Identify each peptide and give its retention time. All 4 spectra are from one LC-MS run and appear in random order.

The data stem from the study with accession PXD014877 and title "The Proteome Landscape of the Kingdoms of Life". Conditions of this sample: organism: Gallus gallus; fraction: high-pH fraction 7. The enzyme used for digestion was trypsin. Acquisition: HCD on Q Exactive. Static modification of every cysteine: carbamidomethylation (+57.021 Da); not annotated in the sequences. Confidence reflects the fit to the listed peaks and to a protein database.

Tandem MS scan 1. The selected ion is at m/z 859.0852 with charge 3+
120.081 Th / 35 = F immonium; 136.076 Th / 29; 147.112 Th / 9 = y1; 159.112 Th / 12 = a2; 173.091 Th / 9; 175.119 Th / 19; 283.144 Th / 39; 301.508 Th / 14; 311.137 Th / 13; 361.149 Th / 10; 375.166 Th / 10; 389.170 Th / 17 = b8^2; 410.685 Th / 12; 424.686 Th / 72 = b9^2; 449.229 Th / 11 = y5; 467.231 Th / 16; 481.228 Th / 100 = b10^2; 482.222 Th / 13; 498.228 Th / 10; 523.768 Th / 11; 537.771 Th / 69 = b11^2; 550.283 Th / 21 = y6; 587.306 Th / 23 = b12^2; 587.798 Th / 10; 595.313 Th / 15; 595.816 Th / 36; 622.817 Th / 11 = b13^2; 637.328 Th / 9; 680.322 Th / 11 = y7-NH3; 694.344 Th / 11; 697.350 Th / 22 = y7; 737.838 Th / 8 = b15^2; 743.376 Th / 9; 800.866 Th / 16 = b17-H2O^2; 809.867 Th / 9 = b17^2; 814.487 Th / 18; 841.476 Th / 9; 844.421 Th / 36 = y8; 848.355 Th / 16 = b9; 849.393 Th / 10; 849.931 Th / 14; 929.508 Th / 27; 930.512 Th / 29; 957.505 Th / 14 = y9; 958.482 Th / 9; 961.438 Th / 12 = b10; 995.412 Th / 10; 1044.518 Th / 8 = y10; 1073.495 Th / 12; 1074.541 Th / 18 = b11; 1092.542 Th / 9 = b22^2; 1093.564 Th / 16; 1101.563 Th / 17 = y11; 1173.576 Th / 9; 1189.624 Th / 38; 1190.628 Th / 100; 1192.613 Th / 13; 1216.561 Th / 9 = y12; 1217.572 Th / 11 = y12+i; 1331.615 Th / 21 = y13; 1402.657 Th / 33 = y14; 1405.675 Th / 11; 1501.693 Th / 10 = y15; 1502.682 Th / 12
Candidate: SVGHDGSHALLVADDGSIFFTGSASK
Chance of being right: 99%
tR = 142.8 min

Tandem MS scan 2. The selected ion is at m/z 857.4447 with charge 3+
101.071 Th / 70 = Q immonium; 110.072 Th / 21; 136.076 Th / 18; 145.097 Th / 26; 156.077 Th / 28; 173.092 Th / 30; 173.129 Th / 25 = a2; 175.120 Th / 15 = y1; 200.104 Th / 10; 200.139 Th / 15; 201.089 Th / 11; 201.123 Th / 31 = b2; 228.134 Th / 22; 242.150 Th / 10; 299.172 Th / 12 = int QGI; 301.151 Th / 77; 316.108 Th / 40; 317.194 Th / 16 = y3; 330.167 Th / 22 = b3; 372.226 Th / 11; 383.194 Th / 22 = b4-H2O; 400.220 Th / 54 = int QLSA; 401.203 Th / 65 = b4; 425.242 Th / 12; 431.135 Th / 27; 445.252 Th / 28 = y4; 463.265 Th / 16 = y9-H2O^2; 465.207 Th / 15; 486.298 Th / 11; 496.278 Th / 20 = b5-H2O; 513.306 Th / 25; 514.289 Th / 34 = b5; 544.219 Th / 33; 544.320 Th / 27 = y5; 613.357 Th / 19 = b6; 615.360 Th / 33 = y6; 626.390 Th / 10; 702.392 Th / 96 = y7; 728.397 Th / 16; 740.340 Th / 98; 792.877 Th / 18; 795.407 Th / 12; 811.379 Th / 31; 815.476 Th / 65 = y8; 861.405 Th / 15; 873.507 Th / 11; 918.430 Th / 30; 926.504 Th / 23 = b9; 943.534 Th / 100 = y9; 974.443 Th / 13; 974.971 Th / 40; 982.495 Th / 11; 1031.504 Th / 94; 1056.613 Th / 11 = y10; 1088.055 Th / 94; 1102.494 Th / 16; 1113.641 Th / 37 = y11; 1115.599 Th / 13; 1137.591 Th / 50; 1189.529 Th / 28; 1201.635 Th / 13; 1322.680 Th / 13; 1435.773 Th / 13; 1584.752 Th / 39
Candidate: SLEAIVQNASSDNQGIQLSAVQAAR
Chance of being right: 99%
tR = 149.7 min

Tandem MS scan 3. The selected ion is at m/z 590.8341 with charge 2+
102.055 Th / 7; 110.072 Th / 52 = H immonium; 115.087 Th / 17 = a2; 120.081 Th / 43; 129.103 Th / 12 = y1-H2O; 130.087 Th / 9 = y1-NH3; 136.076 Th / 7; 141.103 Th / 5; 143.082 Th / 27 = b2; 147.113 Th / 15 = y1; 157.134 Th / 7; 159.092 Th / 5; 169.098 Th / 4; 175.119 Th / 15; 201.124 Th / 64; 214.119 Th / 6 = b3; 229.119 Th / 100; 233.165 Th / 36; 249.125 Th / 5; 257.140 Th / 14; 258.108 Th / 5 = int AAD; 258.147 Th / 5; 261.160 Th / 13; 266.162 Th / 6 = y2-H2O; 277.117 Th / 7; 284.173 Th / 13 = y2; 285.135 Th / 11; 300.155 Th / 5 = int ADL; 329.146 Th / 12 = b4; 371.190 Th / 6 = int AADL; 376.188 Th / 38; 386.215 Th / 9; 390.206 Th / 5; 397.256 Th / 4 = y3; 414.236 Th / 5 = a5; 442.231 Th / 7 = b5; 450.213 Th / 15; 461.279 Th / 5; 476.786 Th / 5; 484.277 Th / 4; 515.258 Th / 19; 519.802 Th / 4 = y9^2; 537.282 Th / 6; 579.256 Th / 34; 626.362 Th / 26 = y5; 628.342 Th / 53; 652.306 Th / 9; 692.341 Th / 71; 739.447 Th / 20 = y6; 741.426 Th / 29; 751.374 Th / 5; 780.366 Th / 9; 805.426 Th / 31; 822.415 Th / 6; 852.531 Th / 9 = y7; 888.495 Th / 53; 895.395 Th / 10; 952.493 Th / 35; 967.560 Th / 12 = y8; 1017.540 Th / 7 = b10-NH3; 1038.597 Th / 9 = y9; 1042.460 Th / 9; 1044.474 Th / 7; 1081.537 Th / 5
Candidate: AAADLITQIHK
Chance of being right: 90%
tR = 106.8 min

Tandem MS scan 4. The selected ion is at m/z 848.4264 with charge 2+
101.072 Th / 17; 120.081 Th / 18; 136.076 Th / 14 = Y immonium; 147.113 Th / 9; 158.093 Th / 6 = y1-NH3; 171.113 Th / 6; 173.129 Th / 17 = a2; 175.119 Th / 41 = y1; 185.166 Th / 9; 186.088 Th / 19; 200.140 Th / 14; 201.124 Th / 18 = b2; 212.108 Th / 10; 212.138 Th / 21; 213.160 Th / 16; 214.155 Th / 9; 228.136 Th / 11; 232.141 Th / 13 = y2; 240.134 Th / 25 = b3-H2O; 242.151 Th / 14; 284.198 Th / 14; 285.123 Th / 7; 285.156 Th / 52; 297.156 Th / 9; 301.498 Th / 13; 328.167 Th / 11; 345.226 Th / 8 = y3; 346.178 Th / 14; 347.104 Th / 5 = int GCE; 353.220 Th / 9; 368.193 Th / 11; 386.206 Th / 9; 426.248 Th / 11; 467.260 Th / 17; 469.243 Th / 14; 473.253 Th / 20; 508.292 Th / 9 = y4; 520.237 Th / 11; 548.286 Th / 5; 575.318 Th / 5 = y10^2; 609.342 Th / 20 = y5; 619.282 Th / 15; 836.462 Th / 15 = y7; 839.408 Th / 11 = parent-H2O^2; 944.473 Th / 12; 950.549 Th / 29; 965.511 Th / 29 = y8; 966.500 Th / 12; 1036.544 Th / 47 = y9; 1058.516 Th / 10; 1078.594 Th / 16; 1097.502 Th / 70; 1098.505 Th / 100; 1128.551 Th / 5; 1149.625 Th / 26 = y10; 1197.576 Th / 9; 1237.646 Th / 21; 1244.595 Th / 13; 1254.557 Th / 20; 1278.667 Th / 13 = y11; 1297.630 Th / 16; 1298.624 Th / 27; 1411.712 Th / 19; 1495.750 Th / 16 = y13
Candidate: VTGCELAENITYLGR
Chance of being right: 99%
tR = 133.9 min